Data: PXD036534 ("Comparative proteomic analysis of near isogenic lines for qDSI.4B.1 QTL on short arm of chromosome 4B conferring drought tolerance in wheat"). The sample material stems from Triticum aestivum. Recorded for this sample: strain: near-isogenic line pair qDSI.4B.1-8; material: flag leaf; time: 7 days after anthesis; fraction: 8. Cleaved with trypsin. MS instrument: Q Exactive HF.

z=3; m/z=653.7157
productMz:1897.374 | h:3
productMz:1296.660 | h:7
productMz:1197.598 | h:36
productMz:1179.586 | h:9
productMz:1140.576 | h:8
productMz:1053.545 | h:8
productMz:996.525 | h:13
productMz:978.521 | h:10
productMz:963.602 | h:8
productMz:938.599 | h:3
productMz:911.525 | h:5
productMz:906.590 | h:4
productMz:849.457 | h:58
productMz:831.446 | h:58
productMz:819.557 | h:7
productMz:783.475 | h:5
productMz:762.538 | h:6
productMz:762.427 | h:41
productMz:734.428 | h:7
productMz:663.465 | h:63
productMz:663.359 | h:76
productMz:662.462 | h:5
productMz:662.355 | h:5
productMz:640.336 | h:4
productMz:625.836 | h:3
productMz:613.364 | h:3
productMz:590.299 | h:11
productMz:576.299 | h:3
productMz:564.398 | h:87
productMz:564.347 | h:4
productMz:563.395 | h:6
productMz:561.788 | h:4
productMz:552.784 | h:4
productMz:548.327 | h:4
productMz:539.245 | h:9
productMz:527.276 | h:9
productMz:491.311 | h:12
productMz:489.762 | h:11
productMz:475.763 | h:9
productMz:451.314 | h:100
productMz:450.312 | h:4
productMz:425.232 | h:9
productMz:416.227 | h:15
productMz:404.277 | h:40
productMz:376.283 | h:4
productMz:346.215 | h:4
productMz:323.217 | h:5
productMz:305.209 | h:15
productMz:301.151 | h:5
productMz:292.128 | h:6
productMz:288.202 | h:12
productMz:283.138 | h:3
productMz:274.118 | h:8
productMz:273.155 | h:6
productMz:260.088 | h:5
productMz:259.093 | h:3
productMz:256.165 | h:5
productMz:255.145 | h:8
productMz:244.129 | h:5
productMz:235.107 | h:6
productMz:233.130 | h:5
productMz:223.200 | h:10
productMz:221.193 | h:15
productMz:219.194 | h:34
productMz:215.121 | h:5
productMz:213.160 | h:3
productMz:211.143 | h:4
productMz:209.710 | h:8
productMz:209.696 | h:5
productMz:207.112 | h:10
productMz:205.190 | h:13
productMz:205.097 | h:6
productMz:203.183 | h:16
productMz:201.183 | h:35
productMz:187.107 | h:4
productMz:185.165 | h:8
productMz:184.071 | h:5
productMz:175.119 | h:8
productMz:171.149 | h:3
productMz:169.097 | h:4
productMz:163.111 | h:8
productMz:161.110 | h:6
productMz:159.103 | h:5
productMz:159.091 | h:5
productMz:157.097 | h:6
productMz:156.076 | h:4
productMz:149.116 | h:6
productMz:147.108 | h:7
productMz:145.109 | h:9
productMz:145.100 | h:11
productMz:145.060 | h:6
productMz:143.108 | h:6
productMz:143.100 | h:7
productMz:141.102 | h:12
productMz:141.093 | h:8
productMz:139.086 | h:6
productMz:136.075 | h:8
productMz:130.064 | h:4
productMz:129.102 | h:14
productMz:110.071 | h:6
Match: (+304.21)-VSGDVSFGSGVVLK(+304.21) (0.99)
Mods: an iTRAQ 8-plex tag on the N-terminus and an iTRAQ 8-plex tag on K14; Mass error: -2.3 ppm; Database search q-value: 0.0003; Stretches of unproven order: none
Fragment ions: 451.314 is y1; 564.398 is y2; 663.359 is b4; 663.465 is y3; 831.446 is b6-H2O; 849.457 is b6; 762.427 is b5; 404.277 is b1; 1197.598 is b10; 305.209 is intact tag; 129.102 is GV-CO internal; 996.525 is b7; 491.311 is b2; 978.521 is b7-H2O; 207.112 is SF-CO internal; 1179.586 is b10-H2O; 274.118 is SFG-H2O internal; 185.165 is VL-CO internal; 1140.576 is b9; 1053.545 is b8; 963.602 is y7; 819.557 is y5; 1296.660 is b11; 734.428 is a5; 292.128 is SFG internal; 145.060 is SG internal; 205.097 is FG internal; 235.107 is SF internal; 762.538 is y4; 157.097 is GV internal; 244.129 is SGV internal; 301.151 is GSGV internal; 256.165 is GVV internal; 260.088 is SGD internal; 169.097 is VS-H2O internal; 376.283 is a1; 548.327 is b3; 906.590 is y6; 187.107 is VS internal; 213.160 is VL internal